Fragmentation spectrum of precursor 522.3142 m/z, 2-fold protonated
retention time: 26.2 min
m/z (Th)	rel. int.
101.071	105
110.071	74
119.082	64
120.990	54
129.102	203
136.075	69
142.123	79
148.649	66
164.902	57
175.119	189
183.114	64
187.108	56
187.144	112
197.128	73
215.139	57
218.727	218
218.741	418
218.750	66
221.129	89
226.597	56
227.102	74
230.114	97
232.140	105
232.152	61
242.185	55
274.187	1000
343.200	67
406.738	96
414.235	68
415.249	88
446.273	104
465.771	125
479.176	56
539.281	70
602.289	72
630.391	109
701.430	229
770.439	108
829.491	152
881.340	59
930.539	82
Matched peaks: 175.119 is y1 +R; 274.187 is y2 +V; 630.391 is y5 +LKD; 701.430 is y6 +A; 829.491 is y7 +Q; 415.249 is y7^2; 930.539 is y8 +T; 465.771 is y8^2; 215.139 is b2 +LT; 343.200 is b3 +Q; 414.235 is b4 +A; 770.439 is b7 +LKD; 406.738 is y7-NH3^2; 197.128 is b2-H2O; 187.144 is a2; 230.114 is internal-TQ; 242.185 is internal-LK; 101.071 is immonium Q
Leading candidate: LTQALKDVR
Conf.: 99%
Modified residues: none
Calculated monoisotopic mass: 1042.6135 Da
Precursor mass error: +0.3 ppm
Intensity explained: 56%
Cleavages seen: 6 of 8

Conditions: Proteins were subjected to digestion with trypsin. Mass spectrometer: Q Exactive. Fragmentation method: HCD.